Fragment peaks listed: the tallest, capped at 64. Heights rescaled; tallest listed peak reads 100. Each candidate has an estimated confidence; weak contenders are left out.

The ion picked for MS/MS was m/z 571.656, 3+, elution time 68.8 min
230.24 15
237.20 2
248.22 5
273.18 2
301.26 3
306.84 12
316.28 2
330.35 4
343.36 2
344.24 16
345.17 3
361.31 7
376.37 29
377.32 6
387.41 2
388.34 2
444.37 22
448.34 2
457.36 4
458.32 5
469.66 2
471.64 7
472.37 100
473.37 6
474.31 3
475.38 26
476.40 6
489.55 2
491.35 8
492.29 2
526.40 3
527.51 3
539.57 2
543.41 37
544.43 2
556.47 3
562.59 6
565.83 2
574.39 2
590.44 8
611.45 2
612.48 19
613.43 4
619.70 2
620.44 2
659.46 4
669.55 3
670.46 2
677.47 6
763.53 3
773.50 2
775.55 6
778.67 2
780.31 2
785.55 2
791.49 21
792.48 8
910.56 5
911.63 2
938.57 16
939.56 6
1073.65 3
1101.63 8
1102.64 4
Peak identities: 376.37 (y1), 475.38 (y2), 612.48 (y3), 306.84 (y3^2), 775.55 (y4), 491.35 (b2), 590.44 (b3), 677.47 (b4), 791.49 (b5), 938.57 (b6), 1101.63 (b7), 457.36 (y2-18), 659.46 (b4-18), 773.50 (b5-18), 476.40 (y2+i), 492.29 (b2+i), 613.43 (y3+i), 792.48 (b5+i), 939.56 (b6+i), 1102.64 (b7+i)
Call: [TMT6plex]-FNVSNFYHVK[TMT6plex] (99%)
Mods: a TMT 6/10/11-plex tag on the N-terminus and a TMT 6/10/11-plex tag on K10
Explained intensity: 39%
Protein match: RING-type E3 ubiquitin-protein ligase PPIL2 (PPIL2, Q13356)
Taxon: Homo sapiens
Precursor neutral mass: 1711.946 Da
Order not fixed by the main ion series: F1-N2

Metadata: Sample from Homo sapiens. Proteolysis was carried out with trypsin. Measured on Orbitrap Fusion (HCD). Low-resolution MS/MS; allow 0.5 m/z on fragment masses.